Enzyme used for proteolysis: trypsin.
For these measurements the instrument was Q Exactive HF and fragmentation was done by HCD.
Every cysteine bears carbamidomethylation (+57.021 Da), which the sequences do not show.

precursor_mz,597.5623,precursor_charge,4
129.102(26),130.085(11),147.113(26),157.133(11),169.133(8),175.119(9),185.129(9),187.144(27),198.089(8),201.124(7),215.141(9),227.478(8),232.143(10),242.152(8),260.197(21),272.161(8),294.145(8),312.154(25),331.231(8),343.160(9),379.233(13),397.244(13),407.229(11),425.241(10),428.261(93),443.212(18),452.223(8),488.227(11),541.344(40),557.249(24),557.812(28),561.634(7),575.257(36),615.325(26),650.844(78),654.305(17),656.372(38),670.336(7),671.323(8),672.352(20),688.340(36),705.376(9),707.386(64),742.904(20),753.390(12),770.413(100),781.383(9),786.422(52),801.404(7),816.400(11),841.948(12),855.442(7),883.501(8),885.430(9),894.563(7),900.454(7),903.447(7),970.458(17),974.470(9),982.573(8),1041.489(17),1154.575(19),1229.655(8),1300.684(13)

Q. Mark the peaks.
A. 147.113 (y1 +K), 260.197 (y2 +L), 331.231 (y3 +A), 557.812 (y10²⁺), 1229.655 (y11 +D), 615.325 (y11²⁺), 1300.684 (y12 +A), 650.844 (y12²⁺), 707.386 (y13²⁺ +I), 742.904 (y14²⁺ +A), 786.422 (y15²⁺ +S), 488.227 (b4), 575.257 (b5 +S), 688.340 (b6 +L), 816.400 (b7 +Q), 452.223 (b8²⁺ +S), 974.470 (b9 +A), 129.102 (y1-H2O), 130.085 (y1-NH3), 841.948 (y16-NH3²⁺), 557.249 (b5-H2O), 670.336 (b6-H2O), 671.323 (b6-NH3), 885.430 (b8-H2O), 443.212 (b8-H2O²⁺), 157.133 (internal AI-CO), 185.129 (internal AI), 201.124 (internal SL), 272.161 (internal ASL)

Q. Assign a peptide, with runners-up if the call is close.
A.
- KQCASLQSAIADAEQRGELALK [high]